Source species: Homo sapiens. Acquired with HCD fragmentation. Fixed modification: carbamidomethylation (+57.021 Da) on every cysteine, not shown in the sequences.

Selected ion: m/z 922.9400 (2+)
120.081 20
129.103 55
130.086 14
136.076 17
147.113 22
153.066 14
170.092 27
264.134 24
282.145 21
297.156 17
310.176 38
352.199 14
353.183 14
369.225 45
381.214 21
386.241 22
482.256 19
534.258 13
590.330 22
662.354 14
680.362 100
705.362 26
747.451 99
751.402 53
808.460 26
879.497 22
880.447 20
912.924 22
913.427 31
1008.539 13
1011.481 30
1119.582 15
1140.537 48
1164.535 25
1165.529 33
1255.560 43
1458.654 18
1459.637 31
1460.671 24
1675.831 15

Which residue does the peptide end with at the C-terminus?
Lysine (K).

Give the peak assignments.
120.081 immonium F, 129.103 y1-H2O, 130.086 y1-NH3, 136.076 immonium Y, 147.113 y1, 310.176 y2, 381.214 y3, 386.241 b4, 482.256 y4, 534.258 int. PTTAY, 590.330 b6, 662.354 y6-H2O, 680.362 y6, 705.362 b7, 751.402 y7, 880.447 y8, 1011.481 y9, 1140.537 y10, 1165.529 b11, 1255.560 y11, 1459.637 y13

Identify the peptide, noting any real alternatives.
KSAVGFN[Deamidated]EMEAPTTAYK
Reliability: 0.99

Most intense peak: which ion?
m/z 680.362 corresponds to y6, i.e. the last 6 residues (PTTAYK), charge 1+.